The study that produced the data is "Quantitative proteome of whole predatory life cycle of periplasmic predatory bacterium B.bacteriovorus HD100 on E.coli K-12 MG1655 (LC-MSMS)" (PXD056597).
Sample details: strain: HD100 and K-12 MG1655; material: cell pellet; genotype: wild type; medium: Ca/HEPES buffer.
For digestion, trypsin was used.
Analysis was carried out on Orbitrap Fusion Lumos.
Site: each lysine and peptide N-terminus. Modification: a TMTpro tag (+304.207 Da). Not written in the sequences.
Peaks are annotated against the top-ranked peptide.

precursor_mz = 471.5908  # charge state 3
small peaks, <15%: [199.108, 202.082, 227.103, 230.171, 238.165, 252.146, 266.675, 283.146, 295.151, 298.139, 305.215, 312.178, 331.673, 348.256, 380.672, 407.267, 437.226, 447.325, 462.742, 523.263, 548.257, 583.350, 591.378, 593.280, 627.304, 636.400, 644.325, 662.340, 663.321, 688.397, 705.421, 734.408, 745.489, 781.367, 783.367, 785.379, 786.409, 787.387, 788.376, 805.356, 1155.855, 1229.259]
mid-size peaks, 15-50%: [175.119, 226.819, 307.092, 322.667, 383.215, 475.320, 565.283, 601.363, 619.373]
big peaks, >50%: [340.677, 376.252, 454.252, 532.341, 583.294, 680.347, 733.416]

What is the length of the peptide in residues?
11 amino acid residues.

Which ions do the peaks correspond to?
175.119: y1
312.178: y2
383.215: y3
454.252: y4
583.294: y5
680.347: y6
340.677: y6^2
376.252: b1
475.320: b2
532.341: b3
619.373: b4
733.416: b5
295.151: y2-17
437.226: y4-17
565.283: y5-18
283.146: y5-18^2
662.340: y6-18
663.321: y6-17
331.673: y6-18^2
601.363: b4-18
348.256: a1
447.325: a2
591.378: a4
705.421: a5
199.108: PE-28 internal
202.082: SN internal
227.103: PE internal
298.139: PEA internal
305.215: intact tag

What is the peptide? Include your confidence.
AVGSNPEAAHR
Chance of being right: 99%

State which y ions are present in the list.
y1, y2, y3, y4, y5 and y6.